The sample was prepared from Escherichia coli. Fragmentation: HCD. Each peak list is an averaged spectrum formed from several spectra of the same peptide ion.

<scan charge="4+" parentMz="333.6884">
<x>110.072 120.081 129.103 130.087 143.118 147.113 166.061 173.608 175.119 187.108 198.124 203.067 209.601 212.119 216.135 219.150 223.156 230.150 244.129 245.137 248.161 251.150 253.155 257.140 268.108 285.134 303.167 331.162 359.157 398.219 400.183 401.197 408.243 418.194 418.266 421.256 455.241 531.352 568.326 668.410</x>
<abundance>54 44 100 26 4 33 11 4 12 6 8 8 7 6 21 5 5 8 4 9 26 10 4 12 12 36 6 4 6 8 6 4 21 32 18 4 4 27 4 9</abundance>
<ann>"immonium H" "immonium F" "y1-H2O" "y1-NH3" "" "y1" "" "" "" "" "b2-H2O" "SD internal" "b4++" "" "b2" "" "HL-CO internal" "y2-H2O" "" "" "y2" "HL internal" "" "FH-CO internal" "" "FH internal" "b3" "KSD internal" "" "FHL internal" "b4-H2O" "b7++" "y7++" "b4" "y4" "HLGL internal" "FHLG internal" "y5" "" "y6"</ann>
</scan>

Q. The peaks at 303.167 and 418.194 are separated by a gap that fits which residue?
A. With a residue mass of 115.027, aspartate (D) matches the gap of 115.027.

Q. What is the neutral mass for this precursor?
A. Multiplying (m/z − 1.00728) by 4 gives a neutral mass of 1330.724 Da.

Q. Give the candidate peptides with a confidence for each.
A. SKSDVFHLGLTK, 0.99

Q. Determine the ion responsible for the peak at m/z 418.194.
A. The peak at m/z 418.194 comes from b4, that is, the first 4 residues (SKSD), charge 1+.

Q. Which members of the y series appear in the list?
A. y1, y2, y4, y5, y6 and y7.